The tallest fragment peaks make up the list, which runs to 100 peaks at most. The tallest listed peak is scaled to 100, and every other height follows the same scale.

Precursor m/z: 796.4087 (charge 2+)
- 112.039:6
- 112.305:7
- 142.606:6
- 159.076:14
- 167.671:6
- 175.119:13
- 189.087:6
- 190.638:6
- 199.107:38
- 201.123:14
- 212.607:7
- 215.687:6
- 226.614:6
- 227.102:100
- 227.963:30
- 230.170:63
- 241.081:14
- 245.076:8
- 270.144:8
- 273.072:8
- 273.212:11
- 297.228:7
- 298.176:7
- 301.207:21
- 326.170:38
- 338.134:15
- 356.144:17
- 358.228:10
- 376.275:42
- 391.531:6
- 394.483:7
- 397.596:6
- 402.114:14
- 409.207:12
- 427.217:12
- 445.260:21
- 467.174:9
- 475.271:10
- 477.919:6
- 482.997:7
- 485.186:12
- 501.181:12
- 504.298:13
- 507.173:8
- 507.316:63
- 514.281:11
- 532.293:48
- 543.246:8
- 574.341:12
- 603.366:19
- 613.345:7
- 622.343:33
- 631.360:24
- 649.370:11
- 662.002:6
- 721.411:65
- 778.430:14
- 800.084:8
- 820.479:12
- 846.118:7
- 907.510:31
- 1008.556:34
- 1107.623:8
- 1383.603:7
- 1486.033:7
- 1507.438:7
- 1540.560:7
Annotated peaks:
y_1 +K[TMT6plex]: 376.275
y_2 +M: 507.316
y_3 +D: 622.343
y_4 +V: 721.411
y_5 +V: 820.479
y_6 +S: 907.510
y_7 +T: 1008.556
y_8 +V: 1107.623
b_3 +[Acetyl]-SEP: 356.144
b_4 +E: 485.186
b_2-H2O: 241.081
b_3-H2O: 338.134
b_4-H2O: 467.174
int(PEV): 326.170
int(PEVT): 427.217
intact tag: 230.170
Candidate: [Acetyl]-SEPEVTSVVDMK[TMT6plex] (confidence 0.99)
Modified residues: acetylation on the N-terminus and a TMT 6/10/11-plex tag on K12; Elemental formula: C65[13C]4H115N14[15N]O25S; Calculated monoisotopic mass: 1590.8014 Da; Intensity explained: 41%; Backbone bonds with an ion: 9 of 11; Protein match: Serine/threonine-protein kinase hippo (hpo, Q8T0S6); Protein's organism: Drosophila melanogaster; Observed mass: 1590.803 Da

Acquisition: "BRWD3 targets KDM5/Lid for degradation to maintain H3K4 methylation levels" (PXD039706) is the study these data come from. The sample was sourced from Drosophila melanogaster. Protein cleavage by trypsin. Precursors were fragmented using HCD; instrument: Orbitrap Fusion.